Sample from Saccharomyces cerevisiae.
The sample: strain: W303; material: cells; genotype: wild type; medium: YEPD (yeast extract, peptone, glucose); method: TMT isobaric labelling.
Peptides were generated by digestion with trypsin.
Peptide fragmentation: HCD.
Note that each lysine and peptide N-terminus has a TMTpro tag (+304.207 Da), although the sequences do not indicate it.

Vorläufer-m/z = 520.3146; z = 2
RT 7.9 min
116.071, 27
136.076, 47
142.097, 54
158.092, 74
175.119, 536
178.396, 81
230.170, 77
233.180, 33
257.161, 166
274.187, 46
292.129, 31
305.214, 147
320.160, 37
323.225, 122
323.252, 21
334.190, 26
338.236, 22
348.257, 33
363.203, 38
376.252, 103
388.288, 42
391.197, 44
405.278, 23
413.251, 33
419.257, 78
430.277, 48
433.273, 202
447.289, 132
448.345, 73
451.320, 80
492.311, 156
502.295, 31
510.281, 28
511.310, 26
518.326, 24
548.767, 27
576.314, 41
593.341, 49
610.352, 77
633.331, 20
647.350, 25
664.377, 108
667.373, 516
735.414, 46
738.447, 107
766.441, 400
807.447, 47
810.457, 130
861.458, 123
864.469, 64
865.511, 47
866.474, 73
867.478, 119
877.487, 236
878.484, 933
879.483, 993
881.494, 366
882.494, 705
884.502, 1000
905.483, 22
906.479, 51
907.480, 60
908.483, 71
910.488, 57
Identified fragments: y1 +R (175.12); y2 +V (274.19); y4 +GV (430.28); y5 +Y (593.34); y6 +A (664.38); b1 +A (376.25); b2 +A (447.29); b3 +Y (610.35); b4 +G (667.37); b5 +V (766.44); b6 +V (865.51); y1-17 (158.09); y2-17 (257.16); y4-17 (413.25); y5-17 (576.31); y6-17 (647.35); a1 (348.26); a5 (738.45); precursor-18^2+ (511.31); int AYG (292.13); int YGV (320.16); int AYGV (391.20); imm. Y (136.08); cleaved tag (305.21)
Best candidate: AAYGVVR - high, 99%
Modified residues: only the fixed ones | Monoisotopic mass: 1038.6147 Da | Cleavages seen: 6 of 6 | Protein: Small ribosomal subunit protein uS3 (RPS3, P05750) | Protein positions: 118-124 | Species: Saccharomyces cerevisiae | Neutral mass: 1038.615 Da | Stretches of unproven order: none